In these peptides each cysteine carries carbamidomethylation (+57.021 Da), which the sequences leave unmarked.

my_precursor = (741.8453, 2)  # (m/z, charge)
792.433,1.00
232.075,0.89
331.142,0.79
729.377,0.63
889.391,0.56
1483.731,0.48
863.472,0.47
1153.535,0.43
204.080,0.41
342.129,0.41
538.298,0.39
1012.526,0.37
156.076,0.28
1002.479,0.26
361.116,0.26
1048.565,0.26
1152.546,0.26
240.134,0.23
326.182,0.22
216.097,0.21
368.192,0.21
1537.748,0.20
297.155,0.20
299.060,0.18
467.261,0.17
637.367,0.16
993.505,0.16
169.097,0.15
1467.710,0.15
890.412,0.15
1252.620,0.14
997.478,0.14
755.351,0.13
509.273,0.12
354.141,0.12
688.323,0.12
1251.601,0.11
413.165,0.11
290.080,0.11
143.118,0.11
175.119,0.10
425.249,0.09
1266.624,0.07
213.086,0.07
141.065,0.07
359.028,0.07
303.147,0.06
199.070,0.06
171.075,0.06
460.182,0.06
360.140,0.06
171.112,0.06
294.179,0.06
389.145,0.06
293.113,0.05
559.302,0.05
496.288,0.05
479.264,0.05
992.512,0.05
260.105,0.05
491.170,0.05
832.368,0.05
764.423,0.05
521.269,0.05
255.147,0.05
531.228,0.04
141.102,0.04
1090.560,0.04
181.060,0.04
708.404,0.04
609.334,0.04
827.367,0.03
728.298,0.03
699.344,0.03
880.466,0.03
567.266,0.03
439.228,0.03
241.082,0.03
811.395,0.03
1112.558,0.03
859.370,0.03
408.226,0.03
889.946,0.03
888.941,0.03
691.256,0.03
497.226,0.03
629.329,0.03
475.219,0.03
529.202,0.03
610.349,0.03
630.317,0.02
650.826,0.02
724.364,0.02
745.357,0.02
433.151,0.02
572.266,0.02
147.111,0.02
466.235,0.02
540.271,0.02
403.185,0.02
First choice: CAVCEAPAQAVAVH
ID confidence: 99%
Other possibilities: none found
Mods: only the fixed ones; Chemical formula: C61H99N19O20S2; Calculated mass: 1481.6755 Da; Precursor error: +0.4 ppm; Intensity explained: 45%; Backbone bonds with an ion: 10 of 13; From protein: Collagen alpha-4(IV) chain (COL4A4, P53420); Residues: 1566-1579; Observed mass: 1481.676 Da; Termini: one end was not made by the enzyme; Stretches of unproven order: C1-A2, P7-Q9
Fragment assignments: 156.08 y1; 255.15 y2; 326.18 y3; 425.25 y4; 496.29 y5; 792.43 y8; 863.47 y9; 992.51 y10; 1152.55 y11; 1251.60 y12; 232.08 b2; 331.14 b3; 491.17 b4; 691.26 b6; 204.08 a2; 303.15 a3; 240.13 int. APA; 297.16 int. PAQ; 361.12 int. CEA; 368.19 int. APAQ; 389.15 int. VCE; 460.18 int. AVCE; 467.26 int. PAQAV; 538.30 int. PAQAVA

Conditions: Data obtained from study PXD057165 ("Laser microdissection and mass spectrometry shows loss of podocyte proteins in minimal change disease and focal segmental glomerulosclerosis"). The sample material stems from Homo sapiens. Sample details: material: kidney glomeruli (laser-microdissected, FFPE biopsy); clinical group: membranous nephropathy. Peptides were generated by digestion with trypsin. The instrument used was Q Exactive.